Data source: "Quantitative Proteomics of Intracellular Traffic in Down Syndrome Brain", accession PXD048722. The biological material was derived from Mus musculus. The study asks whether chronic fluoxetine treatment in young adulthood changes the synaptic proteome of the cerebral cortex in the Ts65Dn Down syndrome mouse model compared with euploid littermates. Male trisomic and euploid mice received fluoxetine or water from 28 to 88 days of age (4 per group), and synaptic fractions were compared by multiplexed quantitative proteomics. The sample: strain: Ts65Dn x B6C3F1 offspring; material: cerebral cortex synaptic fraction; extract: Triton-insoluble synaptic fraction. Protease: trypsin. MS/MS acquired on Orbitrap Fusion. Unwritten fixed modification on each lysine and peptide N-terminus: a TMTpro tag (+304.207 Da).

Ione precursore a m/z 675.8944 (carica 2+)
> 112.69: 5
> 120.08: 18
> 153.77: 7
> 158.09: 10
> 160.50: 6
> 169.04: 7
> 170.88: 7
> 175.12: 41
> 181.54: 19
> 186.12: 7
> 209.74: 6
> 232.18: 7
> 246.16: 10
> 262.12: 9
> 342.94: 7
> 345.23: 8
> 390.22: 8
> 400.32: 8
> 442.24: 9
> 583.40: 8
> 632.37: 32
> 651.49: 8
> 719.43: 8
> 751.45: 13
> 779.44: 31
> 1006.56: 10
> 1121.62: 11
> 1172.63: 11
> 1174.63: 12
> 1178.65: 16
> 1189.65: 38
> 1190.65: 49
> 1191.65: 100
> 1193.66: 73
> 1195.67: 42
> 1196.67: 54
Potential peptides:
  GGVNFLNVAR, 99%
Mods: only the fixed ones
Molecular formula: C54[13C]7H100N16[15N]2O16
Monoisotopic mass: 1349.7740 Da
Intensity explained: 27%
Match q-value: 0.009
Organism: Mus musculus
Labelled peaks:
y1 175.12
b4 632.37
b5 779.44
imm F 120.08
a5 751.45
y2 246.16
b7 1006.56
y1-NH3 158.09
y4-NH3 442.24
y3 345.23
y6 719.43